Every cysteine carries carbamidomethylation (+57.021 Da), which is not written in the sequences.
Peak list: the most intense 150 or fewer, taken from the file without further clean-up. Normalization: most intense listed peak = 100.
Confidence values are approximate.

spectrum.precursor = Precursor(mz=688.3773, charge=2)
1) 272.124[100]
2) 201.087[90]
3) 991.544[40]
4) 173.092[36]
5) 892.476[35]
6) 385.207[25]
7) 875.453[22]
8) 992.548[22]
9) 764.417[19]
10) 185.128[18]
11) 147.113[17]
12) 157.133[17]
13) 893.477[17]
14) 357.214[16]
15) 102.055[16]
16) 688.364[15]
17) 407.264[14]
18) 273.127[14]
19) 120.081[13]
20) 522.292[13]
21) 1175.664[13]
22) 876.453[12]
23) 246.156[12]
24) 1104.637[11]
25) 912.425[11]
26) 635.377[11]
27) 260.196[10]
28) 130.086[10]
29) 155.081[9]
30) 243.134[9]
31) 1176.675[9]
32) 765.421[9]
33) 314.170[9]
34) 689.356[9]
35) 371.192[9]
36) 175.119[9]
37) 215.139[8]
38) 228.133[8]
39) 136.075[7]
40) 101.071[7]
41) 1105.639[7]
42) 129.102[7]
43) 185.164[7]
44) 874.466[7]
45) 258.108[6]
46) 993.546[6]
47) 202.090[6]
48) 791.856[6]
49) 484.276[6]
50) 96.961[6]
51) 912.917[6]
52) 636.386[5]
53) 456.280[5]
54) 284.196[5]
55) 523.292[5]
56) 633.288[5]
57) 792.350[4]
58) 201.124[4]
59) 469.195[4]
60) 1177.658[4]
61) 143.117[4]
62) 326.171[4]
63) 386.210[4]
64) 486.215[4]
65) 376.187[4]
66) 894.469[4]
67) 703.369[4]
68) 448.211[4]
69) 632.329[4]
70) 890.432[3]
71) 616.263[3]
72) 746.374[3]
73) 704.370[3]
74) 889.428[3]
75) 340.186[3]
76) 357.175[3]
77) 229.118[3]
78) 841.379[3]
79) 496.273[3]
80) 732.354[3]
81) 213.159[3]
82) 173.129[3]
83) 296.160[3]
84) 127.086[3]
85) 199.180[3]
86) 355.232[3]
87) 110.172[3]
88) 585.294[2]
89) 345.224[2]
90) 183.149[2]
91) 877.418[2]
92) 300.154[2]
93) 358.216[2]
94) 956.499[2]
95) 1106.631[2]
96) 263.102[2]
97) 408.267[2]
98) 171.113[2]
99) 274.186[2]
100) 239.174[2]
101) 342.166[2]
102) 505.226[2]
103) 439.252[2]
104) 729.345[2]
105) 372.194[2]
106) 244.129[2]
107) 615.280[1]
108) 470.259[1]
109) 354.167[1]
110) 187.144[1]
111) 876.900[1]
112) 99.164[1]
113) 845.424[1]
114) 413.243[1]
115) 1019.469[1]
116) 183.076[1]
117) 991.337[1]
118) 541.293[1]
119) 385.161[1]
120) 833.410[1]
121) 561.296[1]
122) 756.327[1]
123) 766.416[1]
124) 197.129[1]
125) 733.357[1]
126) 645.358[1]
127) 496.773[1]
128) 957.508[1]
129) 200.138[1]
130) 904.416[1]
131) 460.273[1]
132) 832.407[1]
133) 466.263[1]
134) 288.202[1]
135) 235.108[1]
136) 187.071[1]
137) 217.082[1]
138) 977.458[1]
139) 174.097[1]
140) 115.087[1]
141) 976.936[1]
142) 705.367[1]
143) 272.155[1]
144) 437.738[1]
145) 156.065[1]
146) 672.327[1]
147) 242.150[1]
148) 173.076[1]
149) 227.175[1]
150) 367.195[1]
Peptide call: AEALVQEIDFLK (confidence 99%)
Modified residues: none; Elemental formula: C63H102N14O20; Theoretical neutral mass: 1374.7395 Da; Mass error: +0.4 ppm; Share of listed intensity explained: 77%; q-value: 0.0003; Observed mass: 1374.740 Da; Specificity: one end was not made by the enzyme
Explained peaks:
* 101.071 = imm Q
* 102.055 = imm E
* 120.081 = imm F
* 129.102 = y1-H2O
* 130.086 = y1-NH3
* 147.113 = y1
* 157.133 = internal AL-CO
* 173.092 = a2
* 174.097 = a2+i
* 183.076 = b2-H2O
* 185.128 = internal AL
* 185.164 = internal LV-CO
* 200.138 = internal VQ-CO
* 201.087 = b2
* 201.124 = internal ID-CO
* 202.090 = b2+i
* 213.159 = internal LV
* 215.139 = internal EI-CO
* 228.133 = internal VQ
* 229.118 = internal ID
* 235.108 = internal DF-CO
* 243.134 = internal EI
* 244.129 = a3
* 258.108 = internal QE
* 260.196 = y2
* 263.102 = internal DF
* 272.124 = b3
* 273.127 = b3+i
* 284.196 = internal ALV
* 296.160 = internal EAL-H2O
* 314.170 = internal EAL
* 357.175 = internal VQE
* 357.214 = a4
* 358.216 = a4+i
* 367.195 = b4-H2O
* 371.192 = internal QEI
* 372.194 = internal QEI+i
* 376.187 = internal IDF
* 385.207 = b4
* 386.210 = b4+i
* 407.264 = y3
* 408.267 = y3+i
* 437.738 = y7-H2O²⁺
* 456.280 = a5
* 466.263 = b5-H2O
* 470.259 = internal LVQE
* 484.276 = b5
* 486.215 = internal QEID
* 496.273 = y8²⁺
* 496.773 = y8²⁺+i
* 505.226 = internal EIDF
* 522.292 = y4
* 523.292 = y4+i
* 635.377 = y5
* 636.386 = y5+i
* 764.417 = y6
* 765.421 = y6+i
* 874.466 = y7-H2O
* 875.453 = y7-NH3
* 876.453 = y7-NH3+i
* 892.476 = y7
* 893.477 = y7+i
* 991.544 = y8
* 992.548 = y8+i
* 993.546 = y8+2i
* 1104.637 = y9
* 1105.639 = y9+i
* 1175.664 = y10
* 1176.675 = y10+i

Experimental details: This sample is of Homo sapiens origin. Proteins were cut into peptides with trypsin. Instrument: Q Exactive; fragmentation: HCD.